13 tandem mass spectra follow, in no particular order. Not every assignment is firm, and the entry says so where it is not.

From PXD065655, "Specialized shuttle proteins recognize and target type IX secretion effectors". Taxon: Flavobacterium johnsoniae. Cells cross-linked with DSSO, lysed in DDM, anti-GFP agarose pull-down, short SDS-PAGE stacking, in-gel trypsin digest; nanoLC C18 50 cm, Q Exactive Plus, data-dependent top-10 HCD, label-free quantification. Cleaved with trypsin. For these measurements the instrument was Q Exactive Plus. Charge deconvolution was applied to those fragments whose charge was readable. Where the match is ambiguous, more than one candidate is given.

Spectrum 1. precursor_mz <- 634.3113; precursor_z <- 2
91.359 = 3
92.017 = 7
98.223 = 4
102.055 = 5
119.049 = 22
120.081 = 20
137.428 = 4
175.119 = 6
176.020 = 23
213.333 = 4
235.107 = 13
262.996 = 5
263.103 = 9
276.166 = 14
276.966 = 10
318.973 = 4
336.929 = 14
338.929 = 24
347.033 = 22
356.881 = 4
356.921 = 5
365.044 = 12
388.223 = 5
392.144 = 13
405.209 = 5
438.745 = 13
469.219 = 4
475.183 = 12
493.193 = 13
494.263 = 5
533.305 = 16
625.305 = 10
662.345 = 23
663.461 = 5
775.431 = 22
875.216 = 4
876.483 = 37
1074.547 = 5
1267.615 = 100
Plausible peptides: {"[+27.9949]-SFETLEKETR": "85%", "another sequence or form": "15%"}
Modified residues: formylation on the N-terminus | Intensity explained: 65% | Bonds covered: 8 of 9 | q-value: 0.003 | Order taken from the database: S1-F2
Ions assigned: 175.12: y1, 276.17: y2, 405.21: y3, 533.31: y4, 662.35: y5, 775.43: y6, 388.22: y6++, 876.48: y7, 438.75: y7++, 263.10: b2, 392.14: b3, 493.19: b4, 494.26: y8-H2O++, 475.18: b4-H2O, 235.11: a2, 625.31: prec-H2O++, 1267.62: prec, 102.06: immonium E, 120.08: immonium F

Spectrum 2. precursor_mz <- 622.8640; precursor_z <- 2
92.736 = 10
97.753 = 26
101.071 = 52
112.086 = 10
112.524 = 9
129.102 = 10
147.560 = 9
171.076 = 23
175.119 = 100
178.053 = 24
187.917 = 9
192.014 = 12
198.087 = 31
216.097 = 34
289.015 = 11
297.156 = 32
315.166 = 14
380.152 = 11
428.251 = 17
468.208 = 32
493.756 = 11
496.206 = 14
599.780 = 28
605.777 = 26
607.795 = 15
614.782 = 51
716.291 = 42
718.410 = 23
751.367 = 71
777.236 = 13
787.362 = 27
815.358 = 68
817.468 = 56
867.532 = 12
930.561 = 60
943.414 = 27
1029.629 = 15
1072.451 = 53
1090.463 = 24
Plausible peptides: {"[+57.0215]-ASVIVSDQLKK": "25%", "another sequence or form": "75%"}
Ions assigned: 718.41: y6, 930.56: y8, 1029.63: y9, 216.10: b2, 315.17: b3, 428.25: b4, 129.10: y1-H2O, 198.09: b2-H2O, 297.16: b3-H2O, 101.07: a1

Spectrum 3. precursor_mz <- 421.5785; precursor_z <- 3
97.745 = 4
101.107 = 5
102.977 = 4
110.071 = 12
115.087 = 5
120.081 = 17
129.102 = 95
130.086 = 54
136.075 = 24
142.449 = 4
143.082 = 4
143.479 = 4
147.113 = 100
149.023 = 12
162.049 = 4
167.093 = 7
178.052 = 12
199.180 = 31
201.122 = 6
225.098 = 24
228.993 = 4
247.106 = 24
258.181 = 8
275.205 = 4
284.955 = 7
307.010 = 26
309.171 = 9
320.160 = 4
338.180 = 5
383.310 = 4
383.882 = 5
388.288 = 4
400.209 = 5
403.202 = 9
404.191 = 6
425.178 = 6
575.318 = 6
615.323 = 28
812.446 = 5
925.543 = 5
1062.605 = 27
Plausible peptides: {"ISHLTE[+57.0215]HLKK": "45%", "ISHLTEH[+57.0215]LKK": "30%", "another sequence or form": "25%"}
The fragments leave the site open.
Ions assigned under the best match: 147.11: y1, 275.21: y2, 388.29: y3, 812.45: y6, 925.54: y7, 1062.61: y8, 575.32: y9++, 383.88: y9+++, 201.12: b2, 338.18: b3, 129.10: y1-H2O, 130.09: y1-NH3, 258.18: y2-NH3, 425.18: internal TE[+57.0215]H, 101.11: immonium K, 110.07: immonium H

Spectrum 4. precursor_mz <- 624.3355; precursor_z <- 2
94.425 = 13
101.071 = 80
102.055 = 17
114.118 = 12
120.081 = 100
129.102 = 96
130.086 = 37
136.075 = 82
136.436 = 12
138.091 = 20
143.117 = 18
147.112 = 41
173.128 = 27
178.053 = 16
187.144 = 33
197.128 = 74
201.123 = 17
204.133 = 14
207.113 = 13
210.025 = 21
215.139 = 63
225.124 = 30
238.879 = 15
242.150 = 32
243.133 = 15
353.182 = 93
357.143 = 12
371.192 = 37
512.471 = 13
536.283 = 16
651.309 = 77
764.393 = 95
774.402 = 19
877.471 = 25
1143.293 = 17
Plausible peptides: {"ELQILN[+0.9840]NFQK": "95%"}
Modified residues: deamidation on N6 | Intensity explained: 66% | Bonds covered: 6 of 9 | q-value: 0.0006 | Order taken from the database: E1-L2, N7-Q9
Ions assigned: 147.11: y1, 536.28: y4, 651.31: y5, 764.39: y6, 877.47: y7, 243.13: b2, 371.19: b3, 129.10: y1-H2O, 130.09: y1-NH3, 225.12: b2-H2O, 353.18: b3-H2O, 102.06: a1, 215.14: a2, 242.15: internal LQ, 101.07: immonium Q, 120.08: immonium F

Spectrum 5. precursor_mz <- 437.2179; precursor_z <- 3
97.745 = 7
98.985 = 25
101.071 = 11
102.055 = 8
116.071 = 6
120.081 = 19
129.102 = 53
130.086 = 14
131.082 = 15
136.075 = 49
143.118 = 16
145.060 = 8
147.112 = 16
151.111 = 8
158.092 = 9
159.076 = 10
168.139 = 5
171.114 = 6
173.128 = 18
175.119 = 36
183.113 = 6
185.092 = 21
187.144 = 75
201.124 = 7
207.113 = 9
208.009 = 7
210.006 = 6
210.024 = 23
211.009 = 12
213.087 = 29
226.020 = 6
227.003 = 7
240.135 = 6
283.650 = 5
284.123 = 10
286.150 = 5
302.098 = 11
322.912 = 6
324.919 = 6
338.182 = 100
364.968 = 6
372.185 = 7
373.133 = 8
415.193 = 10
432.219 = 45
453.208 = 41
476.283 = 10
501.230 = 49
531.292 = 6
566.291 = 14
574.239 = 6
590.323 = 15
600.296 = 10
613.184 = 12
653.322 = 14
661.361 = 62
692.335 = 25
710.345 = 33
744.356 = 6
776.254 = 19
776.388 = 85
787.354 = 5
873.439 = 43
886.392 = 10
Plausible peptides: {"KAN[+0.9840]GEVGSLDYR": "90%"}
Modified residues: deamidation on N3 | Intensity explained: 35% | Bonds covered: 8 of 11 | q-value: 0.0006 | Order taken from the database: K1-G4
Ions assigned: 175.12: y1, 338.18: y2, 453.21: y3, 566.29: y4, 283.65: y4++, 653.32: y5, 710.35: y6, 372.19: b4, 501.23: b5, 600.30: b6, 744.36: b8, 158.09: y1-NH3, 692.34: y6-H2O, 183.11: b2-NH3, 302.10: internal N[+0.9840]GE, 373.13: internal AN[+0.9840]GE, 102.06: immonium E, 136.08: immonium Y

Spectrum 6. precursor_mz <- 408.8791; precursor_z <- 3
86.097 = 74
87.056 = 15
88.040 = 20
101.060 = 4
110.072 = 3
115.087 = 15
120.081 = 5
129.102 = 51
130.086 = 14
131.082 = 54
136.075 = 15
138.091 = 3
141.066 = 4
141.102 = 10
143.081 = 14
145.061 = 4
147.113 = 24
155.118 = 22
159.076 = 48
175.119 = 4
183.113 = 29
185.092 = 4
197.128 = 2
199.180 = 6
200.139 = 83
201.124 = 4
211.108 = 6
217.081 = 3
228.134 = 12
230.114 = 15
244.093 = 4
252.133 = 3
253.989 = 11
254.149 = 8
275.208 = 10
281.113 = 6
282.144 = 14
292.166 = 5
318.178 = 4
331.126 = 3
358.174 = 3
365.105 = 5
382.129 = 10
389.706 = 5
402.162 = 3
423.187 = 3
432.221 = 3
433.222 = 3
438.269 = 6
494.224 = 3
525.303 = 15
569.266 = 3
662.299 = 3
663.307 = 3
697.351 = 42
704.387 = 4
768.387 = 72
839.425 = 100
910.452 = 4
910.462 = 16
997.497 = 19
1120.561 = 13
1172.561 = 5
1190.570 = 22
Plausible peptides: {"NLSAAAD[+57.0215]SYKK": "75%", "another sequence or form": "25%"}
Ions assigned: 147.11: y1, 275.21: y2, 438.27: y3, 525.30: y4, 697.35: y5, 768.39: y6, 839.43: y7, 910.46: y8, 997.50: y9, 228.13: b2, 129.10: y1-H2O, 130.09: y1-NH3, 254.15: y4-H2O++, 211.11: b2-NH3, 87.06: a1, 200.14: a2, 115.09: internal AA-CO, 131.08: internal SA-CO, 141.07: internal SA-H2O, 143.08: internal AA, 159.08: internal SA, 183.11: internal LS-H2O, 201.12: internal LS, 230.11: internal SAA, 244.09: internal AD[+57.0215], 292.17: internal YK, 331.13: internal AD[+57.0215]S, 402.16: internal AAD[+57.0215]S, 86.10: immonium L/I, 136.08: immonium Y

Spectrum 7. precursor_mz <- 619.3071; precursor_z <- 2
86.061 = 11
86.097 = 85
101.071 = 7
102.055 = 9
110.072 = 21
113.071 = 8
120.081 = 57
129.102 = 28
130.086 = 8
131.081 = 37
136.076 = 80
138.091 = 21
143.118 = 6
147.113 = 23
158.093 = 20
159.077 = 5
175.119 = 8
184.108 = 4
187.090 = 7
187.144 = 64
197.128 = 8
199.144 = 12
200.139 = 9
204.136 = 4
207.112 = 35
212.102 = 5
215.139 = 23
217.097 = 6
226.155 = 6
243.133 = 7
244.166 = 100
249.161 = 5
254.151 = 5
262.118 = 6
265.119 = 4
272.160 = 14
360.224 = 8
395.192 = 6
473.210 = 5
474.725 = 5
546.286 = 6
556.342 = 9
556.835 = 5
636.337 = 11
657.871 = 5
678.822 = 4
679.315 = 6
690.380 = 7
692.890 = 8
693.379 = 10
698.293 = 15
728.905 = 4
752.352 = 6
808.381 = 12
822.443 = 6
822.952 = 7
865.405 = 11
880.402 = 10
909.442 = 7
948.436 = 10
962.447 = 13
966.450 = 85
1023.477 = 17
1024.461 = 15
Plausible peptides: {"TLGTGD[+57.0215]FENVK": "45%", "TLGTGDFE[+57.0215]NVK": "25%", "another sequence or form": "30%"}
The fragments leave the site open.
Ions assigned under the best match: 147.11: y1, 360.22: y3, 636.34: y5, 808.38: y6, 865.41: y7, 966.45: y8, 1023.48: y9, 215.14: b2, 272.16: b3, 129.10: y1-H2O, 130.09: y1-NH3, 948.44: y8-H2O, 474.73: y8-H2O++, 197.13: b2-H2O, 254.15: b3-H2O, 187.14: a2, 244.17: a3, 131.08: internal GT-CO, 159.08: internal GT, 86.10: immonium L/I, 102.06: immonium E, 120.08: immonium F

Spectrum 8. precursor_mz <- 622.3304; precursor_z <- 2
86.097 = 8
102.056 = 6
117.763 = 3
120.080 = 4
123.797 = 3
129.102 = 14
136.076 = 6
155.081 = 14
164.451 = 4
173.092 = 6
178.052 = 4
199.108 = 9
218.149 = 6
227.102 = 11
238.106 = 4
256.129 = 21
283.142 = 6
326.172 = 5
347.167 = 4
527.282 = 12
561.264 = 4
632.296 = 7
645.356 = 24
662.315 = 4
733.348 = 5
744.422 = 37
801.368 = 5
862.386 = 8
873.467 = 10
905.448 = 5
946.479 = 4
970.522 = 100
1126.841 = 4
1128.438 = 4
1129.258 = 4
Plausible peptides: {"ATTPEVAAD[+57.0215]LAK": "70%", "another sequence or form": "30%"}
Ions assigned: 218.15: y2, 645.36: y6, 744.42: y7, 873.47: y8, 970.52: y9, 173.09: b2, 129.10: y1-H2O, 527.28: y10-H2O++, 155.08: b2-H2O, 256.13: b3-H2O, 199.11: internal TP, 227.10: internal PE, 326.17: internal PEV, 86.10: immonium L/I, 102.06: immonium E

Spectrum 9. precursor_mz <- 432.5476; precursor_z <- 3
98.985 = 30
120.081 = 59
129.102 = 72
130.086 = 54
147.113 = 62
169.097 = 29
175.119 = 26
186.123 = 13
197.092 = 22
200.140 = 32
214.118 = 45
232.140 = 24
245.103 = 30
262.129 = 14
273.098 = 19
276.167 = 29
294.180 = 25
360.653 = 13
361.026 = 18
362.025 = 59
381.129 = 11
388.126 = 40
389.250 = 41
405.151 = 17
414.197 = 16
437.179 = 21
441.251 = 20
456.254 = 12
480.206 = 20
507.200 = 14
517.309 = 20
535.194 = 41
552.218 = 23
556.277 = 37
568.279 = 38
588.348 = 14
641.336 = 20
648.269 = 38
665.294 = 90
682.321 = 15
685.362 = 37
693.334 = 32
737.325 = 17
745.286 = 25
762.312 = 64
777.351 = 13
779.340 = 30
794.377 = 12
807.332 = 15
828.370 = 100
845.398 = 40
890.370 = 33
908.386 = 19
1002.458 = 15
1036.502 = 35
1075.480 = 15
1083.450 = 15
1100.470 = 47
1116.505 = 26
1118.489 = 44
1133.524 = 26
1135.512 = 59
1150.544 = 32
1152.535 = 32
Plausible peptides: {"VNLENNAQITR, carrying an aluminium ion in place of three protons (+23.958 Da) at an undetermined site": "90%"}
Ions assigned: 175.12: y1, 276.17: y2, 389.25: y3, 517.31: y4, 588.35: y5, 214.12: b2, 480.21: b4, 779.34: b7, 685.36: y6-NH3, 197.09: b2-NH3, 762.31: b7-NH3, 890.37: b8-NH3, 1002.46: b9-H2O, 186.12: a2

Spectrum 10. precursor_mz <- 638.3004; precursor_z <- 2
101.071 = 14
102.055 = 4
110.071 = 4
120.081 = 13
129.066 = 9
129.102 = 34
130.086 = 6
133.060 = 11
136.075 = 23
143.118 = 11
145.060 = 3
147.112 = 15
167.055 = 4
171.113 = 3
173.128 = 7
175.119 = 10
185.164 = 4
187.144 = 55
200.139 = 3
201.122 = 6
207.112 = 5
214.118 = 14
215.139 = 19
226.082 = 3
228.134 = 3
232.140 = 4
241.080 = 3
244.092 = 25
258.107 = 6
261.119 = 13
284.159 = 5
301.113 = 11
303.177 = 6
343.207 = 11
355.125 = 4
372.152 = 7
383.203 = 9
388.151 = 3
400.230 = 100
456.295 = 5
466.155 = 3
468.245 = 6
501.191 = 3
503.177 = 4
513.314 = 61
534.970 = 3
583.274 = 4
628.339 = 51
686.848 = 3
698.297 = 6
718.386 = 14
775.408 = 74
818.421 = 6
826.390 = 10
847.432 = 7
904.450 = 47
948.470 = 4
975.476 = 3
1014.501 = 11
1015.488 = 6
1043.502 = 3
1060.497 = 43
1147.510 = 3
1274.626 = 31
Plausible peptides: unassigned

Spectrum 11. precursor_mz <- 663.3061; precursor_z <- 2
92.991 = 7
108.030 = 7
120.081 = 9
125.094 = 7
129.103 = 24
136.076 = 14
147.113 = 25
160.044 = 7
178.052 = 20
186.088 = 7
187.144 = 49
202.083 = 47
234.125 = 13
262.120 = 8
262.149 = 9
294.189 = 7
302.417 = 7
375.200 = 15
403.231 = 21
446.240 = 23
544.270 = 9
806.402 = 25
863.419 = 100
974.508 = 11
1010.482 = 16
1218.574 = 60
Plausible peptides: {"NSNFGGSTSAIS[+27.9949]R": "45%", "NSNFGGSTS[+27.9949]AISR": "20%", "NSNFGGS[+27.9949]TSAISR": "15%", "another sequence or form": "20%"}
The fragments leave the site open.
Ions assigned under the best match: 403.23: y3, 375.20: y7++, 806.40: y8, 863.42: y9, 1010.48: y10, 202.08: b2, 544.27: y5-NH3, 234.13: internal NF-CO, 262.12: internal NF, 120.08: immonium F

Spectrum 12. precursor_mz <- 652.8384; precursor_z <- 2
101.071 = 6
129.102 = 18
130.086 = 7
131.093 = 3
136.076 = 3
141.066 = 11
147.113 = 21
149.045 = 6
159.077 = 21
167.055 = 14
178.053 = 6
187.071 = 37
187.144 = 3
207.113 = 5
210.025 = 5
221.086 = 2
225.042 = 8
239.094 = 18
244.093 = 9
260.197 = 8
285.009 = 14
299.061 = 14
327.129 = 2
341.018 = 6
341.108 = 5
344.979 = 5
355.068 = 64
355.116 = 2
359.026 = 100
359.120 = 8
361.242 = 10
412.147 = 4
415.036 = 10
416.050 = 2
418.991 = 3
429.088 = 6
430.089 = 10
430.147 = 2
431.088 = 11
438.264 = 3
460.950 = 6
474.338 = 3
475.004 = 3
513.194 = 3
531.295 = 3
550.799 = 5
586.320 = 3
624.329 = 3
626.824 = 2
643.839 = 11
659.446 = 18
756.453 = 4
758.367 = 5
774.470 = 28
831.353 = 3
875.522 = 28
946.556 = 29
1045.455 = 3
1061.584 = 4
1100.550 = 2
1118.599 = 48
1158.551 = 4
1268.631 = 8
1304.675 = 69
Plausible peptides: {"[+57.0215]-ELVSNGTDATLK": "25%", "another sequence or form": "75%"}
Ions assigned: 147.11: y1, 260.20: y2, 361.24: y3, 1118.60: y11, 187.07: b1, 758.37: b7, 1158.55: b11, 129.10: y1-H2O, 130.09: y1-NH3, 550.80: y11-H2O++, 159.08: a1, 643.84: prec-H2O++, 1304.68: prec

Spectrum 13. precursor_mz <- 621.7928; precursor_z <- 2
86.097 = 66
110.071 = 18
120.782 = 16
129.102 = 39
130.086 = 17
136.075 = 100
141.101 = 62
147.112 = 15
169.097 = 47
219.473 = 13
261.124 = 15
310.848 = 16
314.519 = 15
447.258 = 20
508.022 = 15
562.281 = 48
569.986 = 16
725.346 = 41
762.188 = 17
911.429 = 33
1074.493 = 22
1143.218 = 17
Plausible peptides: {"APYWYN[+0.9840]AQTK": "98%"}
Modified residues: deamidation on N6 | Intensity explained: 69% | Bonds covered: 6 of 9 | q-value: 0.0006 | Order taken from the database: A1-P2, A7-T9
Ions assigned: 147.11: y1, 447.26: y4, 562.28: y5, 725.35: y6, 911.43: y7, 1074.49: y8, 169.10: b2, 129.10: y1-H2O, 130.09: y1-NH3, 141.10: a2, 261.12: internal PY, 136.08: immonium Y